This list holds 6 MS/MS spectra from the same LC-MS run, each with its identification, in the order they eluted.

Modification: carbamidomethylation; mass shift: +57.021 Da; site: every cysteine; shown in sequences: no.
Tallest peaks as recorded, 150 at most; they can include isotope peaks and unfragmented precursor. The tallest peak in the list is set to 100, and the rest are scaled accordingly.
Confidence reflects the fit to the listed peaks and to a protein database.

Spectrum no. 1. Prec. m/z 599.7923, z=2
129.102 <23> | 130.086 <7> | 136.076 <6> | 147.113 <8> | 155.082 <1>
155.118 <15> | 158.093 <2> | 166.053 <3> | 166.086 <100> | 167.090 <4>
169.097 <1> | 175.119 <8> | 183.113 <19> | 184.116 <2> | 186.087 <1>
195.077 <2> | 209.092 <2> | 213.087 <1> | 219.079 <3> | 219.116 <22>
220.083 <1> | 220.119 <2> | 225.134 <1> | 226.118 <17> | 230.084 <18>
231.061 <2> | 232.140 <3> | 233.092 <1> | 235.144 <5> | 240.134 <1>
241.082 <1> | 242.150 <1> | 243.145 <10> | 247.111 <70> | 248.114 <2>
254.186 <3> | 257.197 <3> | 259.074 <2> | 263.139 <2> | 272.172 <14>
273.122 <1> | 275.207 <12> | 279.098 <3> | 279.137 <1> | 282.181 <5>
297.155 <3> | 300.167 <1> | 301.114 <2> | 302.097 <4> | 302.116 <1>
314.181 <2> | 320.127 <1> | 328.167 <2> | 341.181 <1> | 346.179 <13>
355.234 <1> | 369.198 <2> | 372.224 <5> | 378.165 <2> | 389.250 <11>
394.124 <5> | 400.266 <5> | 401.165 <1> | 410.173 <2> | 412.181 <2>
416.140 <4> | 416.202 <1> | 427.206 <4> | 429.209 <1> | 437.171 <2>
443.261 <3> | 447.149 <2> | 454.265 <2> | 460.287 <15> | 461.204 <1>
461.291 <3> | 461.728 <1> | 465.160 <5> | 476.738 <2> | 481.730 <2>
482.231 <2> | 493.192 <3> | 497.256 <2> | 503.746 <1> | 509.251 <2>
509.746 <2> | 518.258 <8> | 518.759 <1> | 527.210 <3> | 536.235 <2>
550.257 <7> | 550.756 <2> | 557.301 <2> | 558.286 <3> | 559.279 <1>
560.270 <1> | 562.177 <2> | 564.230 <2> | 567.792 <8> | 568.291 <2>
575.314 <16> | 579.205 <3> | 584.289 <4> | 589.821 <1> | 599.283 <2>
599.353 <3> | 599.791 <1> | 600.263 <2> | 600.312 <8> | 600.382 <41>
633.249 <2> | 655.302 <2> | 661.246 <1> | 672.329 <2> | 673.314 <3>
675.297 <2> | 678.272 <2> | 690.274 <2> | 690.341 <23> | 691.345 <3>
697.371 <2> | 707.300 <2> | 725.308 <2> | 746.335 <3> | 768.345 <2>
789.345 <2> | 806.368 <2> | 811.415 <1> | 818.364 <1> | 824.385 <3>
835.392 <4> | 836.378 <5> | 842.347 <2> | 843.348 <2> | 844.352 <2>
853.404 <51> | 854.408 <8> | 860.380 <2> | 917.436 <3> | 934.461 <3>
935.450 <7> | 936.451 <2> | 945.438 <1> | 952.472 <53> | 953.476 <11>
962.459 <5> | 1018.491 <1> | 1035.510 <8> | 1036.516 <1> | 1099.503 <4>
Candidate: VM[Oxidation]VYDDANKK, probability 99%
Chemical formula: C51H83N13O18S | Precursor error: +0.1 ppm | From protein: Protein enabled homolog (ENAH, Q8N8S7) | Residues whose order the peaks leave open: none
Explained peaks: y1 = 147.113; y2 = 275.207; y3 = 389.250; y4 = 460.287; y5 = 575.314; y6 = 690.341; y7 = 853.404; y7^2 = 427.206; y8 = 952.472; y8^2 = 476.738; y9 = 1099.503; y9^2 = 550.257; b2 = 247.111; b3 = 346.179; y1-H2O = 129.102; y1-NH3 = 130.086; y2-H2O = 257.197; y3-NH3 = 372.224; y4-NH3 = 443.261; y5-H2O = 557.301; y5-NH3 = 558.286; y6-H2O = 672.329; y6-NH3 = 673.314; y7-H2O = 835.392; y7-NH3 = 836.378; y8-H2O = 934.461; y8-NH3 = 935.450; y9-CH4SO = 1035.510; y9-CH4SO^2 = 518.258; b2-CH4SO = 183.113; b3-CH4SO = 282.181; b3-H2O = 328.167; b5-CH4SO = 560.270; b6-CH4SO = 675.297; b7-CH4SO = 746.335; b8-CH4SO = 860.380; a2 = 219.116; precursor-CH4SO^2 = 567.792; precursor^2 = 599.791; int. AN-CO = 158.093; int. AN = 186.087; int. DD = 231.061; int. VY-CO = 235.144; int. NK = 243.145; int. VY = 263.139; int. YD = 279.098; int. DAN = 301.114; int. DDA = 302.097; int. ANK = 314.181; int. VYD = 378.165; int. YDD = 394.124; int. M[Oxidation]VY = 410.173; int. DDAN = 416.140; int. DANK = 429.209; int. YDDA = 465.160; int. VYDD = 493.192; imm. Y = 136.076; b2-CH4SO+i = 184.116; a2+i = 220.119; b2+i = 248.114; y4+i = 461.291; y9-CH4SO^2+i = 518.759; y9^2+i = 550.756; precursor-CH4SO^2+i = 568.291; y6+i = 691.345; y7+i = 854.408; y8-NH3+i = 936.451; y8+i = 953.476; y9-CH4SO+i = 1036.516

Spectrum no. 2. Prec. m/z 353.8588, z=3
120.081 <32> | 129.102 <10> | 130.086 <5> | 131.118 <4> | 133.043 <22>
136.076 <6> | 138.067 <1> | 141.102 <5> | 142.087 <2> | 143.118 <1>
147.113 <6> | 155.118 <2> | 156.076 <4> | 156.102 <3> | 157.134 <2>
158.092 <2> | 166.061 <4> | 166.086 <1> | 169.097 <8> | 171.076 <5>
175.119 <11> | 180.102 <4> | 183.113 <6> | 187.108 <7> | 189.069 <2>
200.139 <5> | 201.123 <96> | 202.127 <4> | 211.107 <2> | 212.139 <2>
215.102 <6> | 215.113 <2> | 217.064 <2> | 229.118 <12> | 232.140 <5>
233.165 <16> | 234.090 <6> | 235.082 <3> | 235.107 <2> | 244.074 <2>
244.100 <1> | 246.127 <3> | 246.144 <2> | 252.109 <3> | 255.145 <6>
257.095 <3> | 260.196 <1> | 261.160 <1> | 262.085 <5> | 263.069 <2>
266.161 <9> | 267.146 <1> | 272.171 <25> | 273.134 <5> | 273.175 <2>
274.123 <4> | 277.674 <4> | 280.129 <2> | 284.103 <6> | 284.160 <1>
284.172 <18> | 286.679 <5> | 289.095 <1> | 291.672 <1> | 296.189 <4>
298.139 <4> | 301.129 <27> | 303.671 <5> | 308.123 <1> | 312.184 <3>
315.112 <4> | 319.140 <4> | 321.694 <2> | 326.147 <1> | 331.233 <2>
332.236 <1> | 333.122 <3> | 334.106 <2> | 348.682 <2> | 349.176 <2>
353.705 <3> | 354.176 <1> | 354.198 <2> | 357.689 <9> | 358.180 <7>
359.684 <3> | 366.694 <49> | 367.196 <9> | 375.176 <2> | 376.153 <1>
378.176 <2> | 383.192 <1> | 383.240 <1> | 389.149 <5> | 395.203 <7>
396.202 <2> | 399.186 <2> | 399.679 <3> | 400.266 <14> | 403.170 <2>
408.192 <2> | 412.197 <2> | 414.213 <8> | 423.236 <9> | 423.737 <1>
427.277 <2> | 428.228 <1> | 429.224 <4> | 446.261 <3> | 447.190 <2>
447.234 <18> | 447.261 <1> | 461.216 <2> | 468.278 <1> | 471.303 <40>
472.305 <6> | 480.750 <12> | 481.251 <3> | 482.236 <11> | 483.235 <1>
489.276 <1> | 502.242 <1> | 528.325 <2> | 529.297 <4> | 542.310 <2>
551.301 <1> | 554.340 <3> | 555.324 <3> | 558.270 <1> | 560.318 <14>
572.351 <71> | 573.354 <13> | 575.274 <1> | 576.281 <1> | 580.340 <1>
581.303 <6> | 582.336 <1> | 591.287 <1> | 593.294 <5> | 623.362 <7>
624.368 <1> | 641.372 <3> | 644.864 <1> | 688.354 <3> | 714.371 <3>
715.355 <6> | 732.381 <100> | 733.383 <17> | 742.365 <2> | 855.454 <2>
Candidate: VDICTAKPR, probability 99%
Chemical formula: C44H78N14O14S | Precursor error: +0.3 ppm | From protein: Antithrombin-III (SERPINC1, P01008) | Residues whose order the peaks leave open: none
Explained peaks: y1 = 175.119; y2 = 272.171; y3 = 400.266; y4 = 471.303; y5 = 572.351; y5^2 = 286.679; y6 = 732.381; y6^2 = 366.694; y7^2 = 423.236; y8^2 = 480.750; b2 = 215.102; y1-NH3 = 158.092; y2-NH3 = 255.145; y3-NH3 = 383.240; y5-H2O = 554.340; y5-NH3 = 555.324; y5-H2O^2 = 277.674; y6-H2O = 714.371; y6-NH3 = 715.355; y6-H2O^2 = 357.689; y6-NH3^2 = 358.180; a2 = 187.108; int. AK = 200.139; int. DI-CO = 201.123; int. DI = 229.118; int. CT-CO = 234.090; int. CT-H2O = 244.074; int. IC-CO = 246.127; int. CT = 262.085; int. IC = 274.123; int. CTA-H2O = 315.112; int. CTA = 333.122; int. DIC = 389.149; int. CTAK = 461.216; imm. C(cam) = 133.043; int. DI-CO+i = 202.127; y2+i = 273.175; y6^2+i = 367.196; y7^2+i = 423.737; y4+i = 472.305; y8^2+i = 481.251; y5+i = 573.354; y6+i = 733.383

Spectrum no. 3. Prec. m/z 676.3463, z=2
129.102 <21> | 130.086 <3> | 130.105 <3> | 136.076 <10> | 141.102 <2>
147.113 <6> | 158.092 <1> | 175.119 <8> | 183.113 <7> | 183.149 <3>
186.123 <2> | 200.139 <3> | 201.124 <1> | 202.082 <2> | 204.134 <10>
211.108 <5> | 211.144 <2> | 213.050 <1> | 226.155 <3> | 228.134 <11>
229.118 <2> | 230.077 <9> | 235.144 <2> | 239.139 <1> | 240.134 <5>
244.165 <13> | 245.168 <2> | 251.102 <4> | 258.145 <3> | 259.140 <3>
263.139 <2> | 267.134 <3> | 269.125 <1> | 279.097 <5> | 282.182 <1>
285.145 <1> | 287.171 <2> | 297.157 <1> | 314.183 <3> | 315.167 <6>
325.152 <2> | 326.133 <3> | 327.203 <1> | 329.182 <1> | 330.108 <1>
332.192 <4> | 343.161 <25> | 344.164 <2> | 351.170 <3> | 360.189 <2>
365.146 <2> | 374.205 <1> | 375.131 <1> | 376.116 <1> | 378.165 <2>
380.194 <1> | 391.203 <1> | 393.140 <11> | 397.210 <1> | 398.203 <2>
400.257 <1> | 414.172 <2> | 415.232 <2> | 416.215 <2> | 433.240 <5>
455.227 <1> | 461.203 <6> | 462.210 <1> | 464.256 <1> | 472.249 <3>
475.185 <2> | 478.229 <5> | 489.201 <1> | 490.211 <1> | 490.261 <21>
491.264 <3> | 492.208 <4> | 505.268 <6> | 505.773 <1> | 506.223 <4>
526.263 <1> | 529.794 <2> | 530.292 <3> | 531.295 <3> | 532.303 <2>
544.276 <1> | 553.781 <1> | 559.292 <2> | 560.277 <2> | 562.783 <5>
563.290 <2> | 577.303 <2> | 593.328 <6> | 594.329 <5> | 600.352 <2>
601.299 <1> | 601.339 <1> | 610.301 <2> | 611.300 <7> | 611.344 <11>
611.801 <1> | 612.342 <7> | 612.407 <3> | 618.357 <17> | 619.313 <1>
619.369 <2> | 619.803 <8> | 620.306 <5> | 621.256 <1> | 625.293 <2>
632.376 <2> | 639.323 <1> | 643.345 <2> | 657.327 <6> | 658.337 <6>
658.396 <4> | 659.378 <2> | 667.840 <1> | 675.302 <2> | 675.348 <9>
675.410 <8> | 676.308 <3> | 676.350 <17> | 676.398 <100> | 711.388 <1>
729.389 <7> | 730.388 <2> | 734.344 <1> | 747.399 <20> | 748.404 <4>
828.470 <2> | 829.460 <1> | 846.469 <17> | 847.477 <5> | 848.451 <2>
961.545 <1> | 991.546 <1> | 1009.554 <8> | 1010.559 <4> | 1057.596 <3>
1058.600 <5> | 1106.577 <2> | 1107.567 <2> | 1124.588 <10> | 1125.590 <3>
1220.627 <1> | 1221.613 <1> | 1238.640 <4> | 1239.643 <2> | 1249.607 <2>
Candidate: INDYVEKGTQGK, probability 99%
Chemical formula: C58H94N16O21 | Precursor error: +0.1 ppm | From protein: Alpha-1-antitrypsin (SERPINA1, P01009) | Residues whose order the peaks leave open: none
Explained peaks: y1 = 147.113; y2 = 204.134; y3 = 332.192; y4 = 433.240; y5 = 490.261; y6 = 618.357; y7 = 747.399; y7^2 = 374.205; y8 = 846.469; y9^2 = 505.268; y10^2 = 562.783; y11^2 = 619.803; b2 = 228.134; b3 = 343.161; b4 = 506.223; y1-H2O = 129.102; y1-NH3 = 130.086; y2-H2O = 186.123; y3-H2O = 314.183; y4-H2O = 415.232; y4-NH3 = 416.215; y5-H2O = 472.249; y6-H2O = 600.352; y7-H2O = 729.389; y10-H2O^2 = 553.781; b2-NH3 = 211.108; b3-H2O = 325.152; b3-NH3 = 326.133; b4-NH3 = 489.201; a2 = 200.139; a3 = 315.167; a4 = 478.229; precursor^2 = 676.350; int. VE-CO = 201.124; int. ND-CO = 202.082; int. VE = 229.118; int. ND = 230.077; int. YV-CO = 235.144; int. EK-H2O = 240.134; int. DY-CO = 251.102; int. EK = 258.145; int. YV = 263.139; int. DY = 279.097; int. KGT = 287.171; int. DYV = 378.165; int. NDY = 393.140; int. NDYV = 492.208; imm. Y = 136.076; y1-H2O+i = 130.105; b3+i = 344.164; y5+i = 491.264; y9^2+i = 505.773; y10^2+i = 563.290; y11^2+i = 620.306; y7-H2O+i = 730.388; y7+i = 748.404; y8+i = 847.477

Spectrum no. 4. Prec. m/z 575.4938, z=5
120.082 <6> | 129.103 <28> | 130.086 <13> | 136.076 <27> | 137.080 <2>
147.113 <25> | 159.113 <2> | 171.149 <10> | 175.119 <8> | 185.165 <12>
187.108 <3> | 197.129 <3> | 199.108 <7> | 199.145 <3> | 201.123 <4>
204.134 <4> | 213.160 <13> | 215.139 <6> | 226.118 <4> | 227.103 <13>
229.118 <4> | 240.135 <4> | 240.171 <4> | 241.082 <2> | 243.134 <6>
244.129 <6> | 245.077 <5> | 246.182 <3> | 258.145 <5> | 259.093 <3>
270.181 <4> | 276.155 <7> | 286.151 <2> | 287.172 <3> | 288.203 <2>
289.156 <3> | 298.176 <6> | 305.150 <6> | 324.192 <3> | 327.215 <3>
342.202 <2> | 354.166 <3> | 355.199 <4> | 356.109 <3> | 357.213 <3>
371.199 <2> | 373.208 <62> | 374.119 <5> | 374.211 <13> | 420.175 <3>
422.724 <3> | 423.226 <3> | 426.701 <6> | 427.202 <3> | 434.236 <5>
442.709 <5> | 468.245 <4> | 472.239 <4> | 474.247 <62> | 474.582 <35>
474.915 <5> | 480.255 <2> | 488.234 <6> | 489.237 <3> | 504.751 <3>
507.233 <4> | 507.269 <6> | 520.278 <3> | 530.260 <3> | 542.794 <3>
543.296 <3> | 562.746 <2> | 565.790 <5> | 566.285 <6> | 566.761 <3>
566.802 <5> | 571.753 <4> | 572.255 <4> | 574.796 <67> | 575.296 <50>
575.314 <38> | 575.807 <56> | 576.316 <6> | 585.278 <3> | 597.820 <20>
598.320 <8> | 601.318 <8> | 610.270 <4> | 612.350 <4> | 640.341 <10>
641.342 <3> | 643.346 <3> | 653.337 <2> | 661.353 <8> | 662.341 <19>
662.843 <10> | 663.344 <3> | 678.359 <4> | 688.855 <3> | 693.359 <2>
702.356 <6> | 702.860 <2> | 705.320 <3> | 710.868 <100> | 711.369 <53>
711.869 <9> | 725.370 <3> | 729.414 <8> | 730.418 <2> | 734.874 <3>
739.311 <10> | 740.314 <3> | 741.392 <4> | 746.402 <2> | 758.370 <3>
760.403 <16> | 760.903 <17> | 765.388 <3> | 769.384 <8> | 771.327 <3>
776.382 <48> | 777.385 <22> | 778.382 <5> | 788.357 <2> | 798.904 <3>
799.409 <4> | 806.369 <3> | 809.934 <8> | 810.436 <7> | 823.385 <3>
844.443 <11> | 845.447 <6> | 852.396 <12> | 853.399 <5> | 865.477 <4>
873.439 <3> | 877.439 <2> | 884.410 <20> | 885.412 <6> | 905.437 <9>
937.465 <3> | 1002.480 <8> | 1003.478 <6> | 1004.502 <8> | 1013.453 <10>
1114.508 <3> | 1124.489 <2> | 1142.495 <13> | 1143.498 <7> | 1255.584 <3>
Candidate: LGRPSEEDEELVVPELERAPGHGTTR, probability 99%
Chemical formula: C121H197N37O44 | Precursor error: +0.4 ppm | From protein: A disintegrin and metalloproteinase with thrombospondin motifs 1 (ADAMTS1, Q9UHI8) | Residues whose order the peaks leave open: L1-R3, P4-E6, L16-A19, P20-G21, G23-T25
Explained peaks: y1 = 175.119; y4 = 434.236; y5^2 = 286.151; y7 = 725.370; y11^2 = 597.820; y12^2 = 662.341; y13^2 = 710.868; y13^3 = 474.247; y14^2 = 760.403; y14^3 = 507.269; y15^2 = 809.934; y19^3 = 702.356; b3 = 327.215; b6 = 640.341; b7 = 769.384; b8 = 884.410; b8^2 = 442.709; b9 = 1013.453; b9^2 = 507.233; b10 = 1142.495; b10^2 = 571.753; b11 = 1255.584; y9-NH3^2 = 468.245; y12-H2O^2 = 653.337; b10-H2O = 1124.489; b10-H2O^2 = 562.746; a6 = 612.350; a7 = 741.392; a10 = 1114.508; int. APG = 226.118; int. ELV-H2O = 324.192; int. ELV = 342.202; int. EED-H2O = 356.109; int. EED = 374.119; y13^3+i = 474.582; y13^3+2i = 474.915; b10^2+i = 572.255; y11^2+i = 598.320; b6+i = 641.342; y12^2+i = 662.843; y12^2+2i = 663.344; y13^2+i = 711.369; y13^2+2i = 711.869; y14^2+i = 760.903; y15^2+i = 810.436; b8+i = 885.412; b10+i = 1143.498

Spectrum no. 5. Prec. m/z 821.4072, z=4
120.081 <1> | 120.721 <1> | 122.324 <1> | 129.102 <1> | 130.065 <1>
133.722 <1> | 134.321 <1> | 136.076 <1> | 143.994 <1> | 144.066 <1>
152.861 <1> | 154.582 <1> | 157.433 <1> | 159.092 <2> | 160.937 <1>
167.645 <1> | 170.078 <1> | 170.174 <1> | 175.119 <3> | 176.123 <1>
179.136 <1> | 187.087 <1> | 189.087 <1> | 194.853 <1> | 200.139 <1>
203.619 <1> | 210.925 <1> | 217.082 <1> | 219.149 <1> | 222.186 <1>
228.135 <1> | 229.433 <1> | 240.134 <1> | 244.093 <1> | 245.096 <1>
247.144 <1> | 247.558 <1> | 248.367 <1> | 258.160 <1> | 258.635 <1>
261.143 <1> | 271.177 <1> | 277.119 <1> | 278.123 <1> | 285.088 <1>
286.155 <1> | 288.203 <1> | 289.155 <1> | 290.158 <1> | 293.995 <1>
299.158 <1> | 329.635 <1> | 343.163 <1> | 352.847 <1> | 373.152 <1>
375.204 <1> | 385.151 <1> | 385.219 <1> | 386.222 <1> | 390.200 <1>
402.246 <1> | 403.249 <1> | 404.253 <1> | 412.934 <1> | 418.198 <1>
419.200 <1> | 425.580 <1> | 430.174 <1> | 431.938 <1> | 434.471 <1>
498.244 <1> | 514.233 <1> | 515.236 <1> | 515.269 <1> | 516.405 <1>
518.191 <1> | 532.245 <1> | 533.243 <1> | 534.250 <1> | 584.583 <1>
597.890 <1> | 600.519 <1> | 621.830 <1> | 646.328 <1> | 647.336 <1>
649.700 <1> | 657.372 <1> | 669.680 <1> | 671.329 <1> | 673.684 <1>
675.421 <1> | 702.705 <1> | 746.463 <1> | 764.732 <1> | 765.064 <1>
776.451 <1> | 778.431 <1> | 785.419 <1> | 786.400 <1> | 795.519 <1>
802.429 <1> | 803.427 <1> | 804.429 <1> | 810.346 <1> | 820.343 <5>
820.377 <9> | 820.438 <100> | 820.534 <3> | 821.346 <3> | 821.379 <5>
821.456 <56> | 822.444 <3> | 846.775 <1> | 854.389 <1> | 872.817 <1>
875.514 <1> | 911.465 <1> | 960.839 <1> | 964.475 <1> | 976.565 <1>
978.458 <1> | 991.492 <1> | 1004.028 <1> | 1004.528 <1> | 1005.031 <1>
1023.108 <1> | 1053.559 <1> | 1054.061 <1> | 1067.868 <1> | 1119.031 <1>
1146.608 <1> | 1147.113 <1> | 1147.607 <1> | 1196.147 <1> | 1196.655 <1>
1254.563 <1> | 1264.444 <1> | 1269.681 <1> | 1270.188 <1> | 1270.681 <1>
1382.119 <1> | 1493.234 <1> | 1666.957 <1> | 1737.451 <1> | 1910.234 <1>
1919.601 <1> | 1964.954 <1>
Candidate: DTWDQVFVWVGKDSQEEEKTEALTSAKR, probability 90%
Chemical formula: C144H220N38O50 | Precursor error: +4.8 ppm | From protein: Gelsolin (GSN, P06396) | Residues whose order the peaks leave open: D1-T2, Q5-V6, G11-K12, D13-K19, L23-K27
Explained peaks: y1 = 175.119; y6 = 675.421; y7 = 746.463; y8 = 875.514; y9 = 976.565; y16^2 = 911.465; y18^2 = 1004.028; y18^3 = 669.680; y19^2 = 1053.559; y19^3 = 702.705; y20^2 = 1146.608; y20^3 = 764.732; y21^2 = 1196.147; y22^2 = 1269.681; y22^3 = 846.775; y25^3 = 960.839; b2 = 217.082; b4 = 518.191; b3-H2O = 385.151; a2 = 189.087; int. DQV = 343.163; int. QVF = 375.204; int. WDQ = 430.174; imm. F = 120.081; imm. W = 159.092; y1+i = 176.123; y20^3+i = 765.064; y18^2+i = 1004.528; y18^2+2i = 1005.031; y19^2+i = 1054.061; y20^2+i = 1147.113; y20^2+2i = 1147.607; y21^2+i = 1196.655; y22^2+i = 1270.188; y22^2+2i = 1270.681

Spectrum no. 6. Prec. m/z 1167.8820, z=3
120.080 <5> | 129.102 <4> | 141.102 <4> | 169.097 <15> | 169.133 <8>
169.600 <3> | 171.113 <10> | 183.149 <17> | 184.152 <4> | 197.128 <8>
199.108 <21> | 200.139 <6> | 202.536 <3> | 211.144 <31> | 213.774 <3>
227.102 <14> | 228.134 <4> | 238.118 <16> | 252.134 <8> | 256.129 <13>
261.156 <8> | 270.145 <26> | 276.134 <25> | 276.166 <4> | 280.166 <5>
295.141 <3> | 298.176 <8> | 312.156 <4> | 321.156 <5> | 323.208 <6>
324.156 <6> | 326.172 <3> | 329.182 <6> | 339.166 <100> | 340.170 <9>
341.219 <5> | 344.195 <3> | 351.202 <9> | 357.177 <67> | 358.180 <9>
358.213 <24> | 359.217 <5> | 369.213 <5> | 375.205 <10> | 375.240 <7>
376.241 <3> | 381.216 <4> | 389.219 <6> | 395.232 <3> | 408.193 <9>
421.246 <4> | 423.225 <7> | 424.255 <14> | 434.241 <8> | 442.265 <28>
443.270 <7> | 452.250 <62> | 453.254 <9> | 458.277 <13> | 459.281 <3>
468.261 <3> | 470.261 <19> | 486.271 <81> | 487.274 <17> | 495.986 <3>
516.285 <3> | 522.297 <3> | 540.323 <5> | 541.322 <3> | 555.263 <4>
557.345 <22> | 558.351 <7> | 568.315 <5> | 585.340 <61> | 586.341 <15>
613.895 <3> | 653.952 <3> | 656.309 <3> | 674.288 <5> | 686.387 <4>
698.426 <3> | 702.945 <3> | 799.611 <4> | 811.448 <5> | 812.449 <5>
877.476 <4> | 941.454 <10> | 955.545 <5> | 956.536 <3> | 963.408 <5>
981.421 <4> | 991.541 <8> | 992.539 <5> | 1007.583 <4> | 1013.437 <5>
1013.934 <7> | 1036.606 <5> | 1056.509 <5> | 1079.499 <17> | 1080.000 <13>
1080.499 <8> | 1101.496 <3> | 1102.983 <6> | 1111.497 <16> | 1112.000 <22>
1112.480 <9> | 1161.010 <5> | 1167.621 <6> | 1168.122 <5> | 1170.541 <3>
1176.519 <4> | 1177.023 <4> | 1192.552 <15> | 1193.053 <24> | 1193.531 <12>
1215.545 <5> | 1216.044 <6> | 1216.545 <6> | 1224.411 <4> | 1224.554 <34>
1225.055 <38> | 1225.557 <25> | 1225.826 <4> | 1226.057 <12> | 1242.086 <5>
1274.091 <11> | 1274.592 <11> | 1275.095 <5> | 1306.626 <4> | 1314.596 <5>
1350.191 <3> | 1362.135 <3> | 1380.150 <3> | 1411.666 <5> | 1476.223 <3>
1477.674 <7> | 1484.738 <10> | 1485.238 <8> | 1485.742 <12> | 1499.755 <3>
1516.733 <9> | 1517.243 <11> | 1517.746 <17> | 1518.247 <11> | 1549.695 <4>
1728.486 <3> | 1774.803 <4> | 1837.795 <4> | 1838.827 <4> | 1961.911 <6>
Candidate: TPASIPLFQVPEPVTSCEAYEEDRETFM[Oxidation]NK, probability 90%
Chemical formula: C153H233N37O53S2 | Precursor error: +3.6 ppm | From protein: Alpha-fetoprotein (AFP, P02771) | Residues whose order the peaks leave open: T1-P2, P6-D23, R24-E25, N29-K30
Explained peaks: y2 = 261.156; y3 = 408.193; y4 = 555.263; y5 = 656.309; y7 = 941.454; b2 = 199.108; b3 = 270.145; b4 = 357.177; b5 = 470.261; y1-H2O = 129.102; y3-CH4SO = 344.195; b3-H2O = 252.134; b4-H2O = 339.166; b5-H2O = 452.250; a2 = 171.113; a4 = 329.182; a5 = 442.265; int. PAS-H2O = 238.118; int. PAS = 256.129; int. SIP-H2O = 280.166; int. SIP = 298.176; int. PEP = 324.156; int. VPE = 326.172; int. PLF = 358.213; int. PASI = 369.213; int. FQV = 375.205; int. LFQ = 389.219; int. VPEP = 423.225; int. PLFQ = 486.271; int. PLFQV = 585.340; imm. F = 120.080; b4-H2O+i = 340.170; b4+i = 358.180; int. PLF+i = 359.217; a5+i = 443.270; b5-H2O+i = 453.254; int. PLFQ+i = 487.274; int. PLFQV+i = 586.341

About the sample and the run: Biological source: Homo sapiens. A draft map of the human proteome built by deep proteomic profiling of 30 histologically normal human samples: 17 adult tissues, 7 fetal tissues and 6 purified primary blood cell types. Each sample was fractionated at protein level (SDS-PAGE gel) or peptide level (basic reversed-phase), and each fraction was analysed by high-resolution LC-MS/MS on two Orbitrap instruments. Conditions of this sample: clinical group: histologically normal; time: fetal; material: gut; extract: basic reversed-phase peptide fractionation; method: basic reversed-phase fractionation, LTQ Orbitrap Elite; fraction: 16. Fragmented using HCD.